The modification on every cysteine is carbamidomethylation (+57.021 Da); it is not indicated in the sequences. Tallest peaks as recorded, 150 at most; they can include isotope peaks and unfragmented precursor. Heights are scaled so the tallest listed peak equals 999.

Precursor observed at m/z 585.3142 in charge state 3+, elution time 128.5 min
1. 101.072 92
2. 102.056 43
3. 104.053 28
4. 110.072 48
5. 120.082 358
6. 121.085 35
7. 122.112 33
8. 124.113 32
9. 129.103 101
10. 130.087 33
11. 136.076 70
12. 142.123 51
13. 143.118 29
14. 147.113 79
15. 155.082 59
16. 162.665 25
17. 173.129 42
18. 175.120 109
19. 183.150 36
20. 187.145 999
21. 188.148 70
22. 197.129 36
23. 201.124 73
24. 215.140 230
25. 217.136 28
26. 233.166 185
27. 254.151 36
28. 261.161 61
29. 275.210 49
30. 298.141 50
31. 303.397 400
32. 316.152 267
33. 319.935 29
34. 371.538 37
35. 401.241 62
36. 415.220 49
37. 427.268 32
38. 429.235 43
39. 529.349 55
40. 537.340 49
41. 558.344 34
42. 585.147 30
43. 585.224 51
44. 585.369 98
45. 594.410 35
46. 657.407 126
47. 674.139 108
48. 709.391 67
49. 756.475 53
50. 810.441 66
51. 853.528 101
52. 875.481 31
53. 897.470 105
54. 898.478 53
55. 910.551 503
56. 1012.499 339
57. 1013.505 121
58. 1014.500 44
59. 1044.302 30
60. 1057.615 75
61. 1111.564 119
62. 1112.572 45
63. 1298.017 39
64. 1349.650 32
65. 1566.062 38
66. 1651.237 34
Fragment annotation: 147.113 [y1]; 275.210 [y2]; 537.340 [y4]; 709.391 [y6]; 810.441 [y7]; 897.470 [y8]; 1012.499 [y9]; 1111.564 [y10]; 215.140 [b2]; 129.103 [y1-H2O]; 130.087 [y1-NH3]; 197.129 [b2-H2O]; 187.145 [a2]; 298.141 [int LSD-H2O]; 316.152 [int LSD]; 415.220 [int SDLV]; 429.235 [int ILSD]; 136.076 [Y immonium]; 188.148 [a2 13C]; 898.478 [y8 13C]; 1013.505 [y9 13C]; 1014.500 [y9 13C2]; 1112.572 [y10 13C]
Plausible peptides:
  TILSDLVDSTGDYVKK (near certain, 99%)
Modified residues: none
Elemental formula: C77H128N18O28
Monoisotopic mass: 1752.9145 Da
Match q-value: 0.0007
Observed mass: 1752.921 Da
Residues whose order the peaks leave open: T1-I2, L3-L6, G11-D12, Y13-V14

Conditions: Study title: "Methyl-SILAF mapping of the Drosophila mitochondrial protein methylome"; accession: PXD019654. organism=Drosophila melanogaster. The protease used was trypsin. Fragmentation used: HCD.